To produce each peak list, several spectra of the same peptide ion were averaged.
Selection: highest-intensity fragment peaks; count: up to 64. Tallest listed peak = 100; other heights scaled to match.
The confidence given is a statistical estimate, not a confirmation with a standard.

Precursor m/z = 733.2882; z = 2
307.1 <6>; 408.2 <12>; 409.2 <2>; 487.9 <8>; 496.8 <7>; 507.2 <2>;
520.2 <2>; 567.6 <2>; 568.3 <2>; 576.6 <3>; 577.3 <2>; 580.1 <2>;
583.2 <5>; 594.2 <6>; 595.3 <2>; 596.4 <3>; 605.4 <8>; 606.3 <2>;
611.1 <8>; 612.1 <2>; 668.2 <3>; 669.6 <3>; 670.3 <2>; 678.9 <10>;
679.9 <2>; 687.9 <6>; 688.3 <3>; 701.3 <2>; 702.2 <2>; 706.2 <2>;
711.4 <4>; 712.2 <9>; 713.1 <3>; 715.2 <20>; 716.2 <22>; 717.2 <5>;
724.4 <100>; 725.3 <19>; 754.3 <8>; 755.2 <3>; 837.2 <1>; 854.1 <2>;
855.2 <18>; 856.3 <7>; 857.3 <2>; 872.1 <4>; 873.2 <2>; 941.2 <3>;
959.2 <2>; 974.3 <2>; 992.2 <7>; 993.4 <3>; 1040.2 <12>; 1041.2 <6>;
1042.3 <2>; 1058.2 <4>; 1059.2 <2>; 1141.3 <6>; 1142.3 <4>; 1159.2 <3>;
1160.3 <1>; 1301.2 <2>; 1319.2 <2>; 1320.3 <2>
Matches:
* C(+39.99)IGC(+57.02)HTC(+57.02)SVTC(+57.02)K (0.99)
Intensity explained: 67%
Bonds covered: 10 of 11
Peak assignments: 307.1 [y2], 408.2 [y3], 409.2 [y3 isotope], 496.8 [y8++], 507.2 [y4], 576.6 [y9++], 583.2 [a5], 594.2 [y5], 595.3 [y5 isotope], 605.4 [y10++], 611.1 [b5], 612.1 [b5 isotope], 712.2 [b6], 713.1 [b6 isotope], 724.4 [parent-H2O++], 754.3 [y6], 755.2 [y6 isotope], 854.1 [b7-H2O], 855.2 [y7], 856.3 [y7 isotope], 872.1 [b7], 873.2 [b7 isotope], 941.2 [b8-H2O], 959.2 [b8], 992.2 [y8], 1040.2 [b9-H2O], 1041.2 [b9-H2O isotope], 1058.2 [b9], 1059.2 [b9 isotope], 1141.3 [b10-H2O], 1142.3 [b10-H2O isotope], 1159.2 [b10], 1160.3 [b10 isotope], 1319.2 [b11], 1320.3 [b11 isotope]

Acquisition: Source species: Escherichia coli. Fragment ions were generated by CID. The fragment scans are low resolution (about ±0.5 m/z).